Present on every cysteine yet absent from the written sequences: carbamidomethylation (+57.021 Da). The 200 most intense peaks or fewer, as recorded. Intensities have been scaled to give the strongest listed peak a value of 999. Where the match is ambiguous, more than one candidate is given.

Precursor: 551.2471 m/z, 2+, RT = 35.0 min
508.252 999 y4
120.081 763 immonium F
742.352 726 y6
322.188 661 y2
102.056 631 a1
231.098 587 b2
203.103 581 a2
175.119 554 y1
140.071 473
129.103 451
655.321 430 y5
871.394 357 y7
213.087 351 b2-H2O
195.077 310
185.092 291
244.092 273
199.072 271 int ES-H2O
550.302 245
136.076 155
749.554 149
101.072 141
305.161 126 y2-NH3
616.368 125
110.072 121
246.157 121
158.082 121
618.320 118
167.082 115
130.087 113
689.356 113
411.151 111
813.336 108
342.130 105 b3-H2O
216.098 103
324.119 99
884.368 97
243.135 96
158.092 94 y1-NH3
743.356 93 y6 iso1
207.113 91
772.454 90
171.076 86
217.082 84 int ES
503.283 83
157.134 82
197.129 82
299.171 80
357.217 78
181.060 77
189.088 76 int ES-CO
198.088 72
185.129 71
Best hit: ETESFGEFR
ID confidence: firm, 99%
Lower-ranked matches: none in contention
Modifications: none; Molecular formula: C48H68N12O18; Calculated monoisotopic mass: 1100.4775 Da; Error: +2.0 ppm; Intensity explained: 60%; Backbone bonds with an ion: 6 of 8; Taxon: Macrostomum lignano; Measured neutral mass: 1100.480 Da; Residues whose order the peaks leave open: E1-T2, G6-E7

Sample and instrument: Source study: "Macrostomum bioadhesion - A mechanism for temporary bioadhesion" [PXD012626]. The specimen is from Macrostomum lignano. Experimental condition: strain: DV1; material: tail tissue; extract: deglycosylated. The peptides come from proteins digested with trypsin. The instrument was Q Exactive, and the fragmentation method was HCD.